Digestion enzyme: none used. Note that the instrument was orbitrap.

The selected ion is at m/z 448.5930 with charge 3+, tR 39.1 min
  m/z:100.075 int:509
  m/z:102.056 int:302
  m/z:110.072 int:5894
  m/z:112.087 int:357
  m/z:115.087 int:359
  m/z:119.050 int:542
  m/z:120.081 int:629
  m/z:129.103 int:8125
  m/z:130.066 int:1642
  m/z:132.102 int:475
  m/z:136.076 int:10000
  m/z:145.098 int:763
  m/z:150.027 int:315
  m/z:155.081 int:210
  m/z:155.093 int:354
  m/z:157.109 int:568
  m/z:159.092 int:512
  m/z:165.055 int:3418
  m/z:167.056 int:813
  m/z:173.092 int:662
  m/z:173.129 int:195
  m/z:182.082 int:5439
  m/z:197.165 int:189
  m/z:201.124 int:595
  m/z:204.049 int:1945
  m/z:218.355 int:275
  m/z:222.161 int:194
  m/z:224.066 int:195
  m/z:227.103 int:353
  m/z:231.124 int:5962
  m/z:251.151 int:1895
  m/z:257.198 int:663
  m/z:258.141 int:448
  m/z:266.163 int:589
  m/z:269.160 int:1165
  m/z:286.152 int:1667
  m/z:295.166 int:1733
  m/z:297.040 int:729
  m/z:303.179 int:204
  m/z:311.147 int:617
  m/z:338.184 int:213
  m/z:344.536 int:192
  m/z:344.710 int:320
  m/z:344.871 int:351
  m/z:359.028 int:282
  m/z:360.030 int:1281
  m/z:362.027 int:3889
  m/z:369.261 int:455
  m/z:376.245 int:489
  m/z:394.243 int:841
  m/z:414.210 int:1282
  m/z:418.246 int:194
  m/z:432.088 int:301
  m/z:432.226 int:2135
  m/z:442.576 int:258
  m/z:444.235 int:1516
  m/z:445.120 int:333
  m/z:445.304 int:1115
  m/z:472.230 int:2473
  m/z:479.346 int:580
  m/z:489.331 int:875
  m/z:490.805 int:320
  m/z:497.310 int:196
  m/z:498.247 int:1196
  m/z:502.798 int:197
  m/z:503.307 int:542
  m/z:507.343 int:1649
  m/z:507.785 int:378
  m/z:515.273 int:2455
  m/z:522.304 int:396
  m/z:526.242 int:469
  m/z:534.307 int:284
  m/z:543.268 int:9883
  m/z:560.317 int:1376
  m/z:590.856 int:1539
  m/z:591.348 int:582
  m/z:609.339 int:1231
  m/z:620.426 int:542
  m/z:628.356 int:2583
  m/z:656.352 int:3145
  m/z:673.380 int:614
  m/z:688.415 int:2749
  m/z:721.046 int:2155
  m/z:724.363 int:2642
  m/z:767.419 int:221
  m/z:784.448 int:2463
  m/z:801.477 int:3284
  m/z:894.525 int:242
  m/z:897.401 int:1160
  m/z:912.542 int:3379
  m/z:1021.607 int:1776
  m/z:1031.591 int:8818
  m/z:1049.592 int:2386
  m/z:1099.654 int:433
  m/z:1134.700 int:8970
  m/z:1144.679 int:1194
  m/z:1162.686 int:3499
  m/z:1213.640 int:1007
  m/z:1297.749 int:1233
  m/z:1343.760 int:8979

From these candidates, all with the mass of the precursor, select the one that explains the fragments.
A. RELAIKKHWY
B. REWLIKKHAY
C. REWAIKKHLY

C, peptide REWAIKKHLY. b and y ions matched: 3 for A, 4 for B and 14 for C.

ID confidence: 99%
Matched peaks: 102.056 Imm-E; 110.072 Imm-H; 112.087 Imm-R-NH3; 136.076 Imm-Y; 159.092 Imm-W; 182.082 y1; 251.151 int(HL); 257.198 int(KK); 266.163 int(KH); 286.152 b2; 295.166 y2; 344.710 y5(2+); 432.226 y3; 444.235 a3; 472.230 b3; 507.343 int(IKKH); 515.273 a4; 526.242 b4-NH3; 543.268 b4; 560.317 y4; 628.356 a5; 656.352 b5; 688.415 y5; 767.419 b6-NH3; 784.448 b6; 894.525 b7-H2O; 912.542 b7; 1021.607 a8; 1031.591 b8-H2O; 1049.592 b8; 1144.679 b9-H2O; 1162.686 b9; 1343.760 parent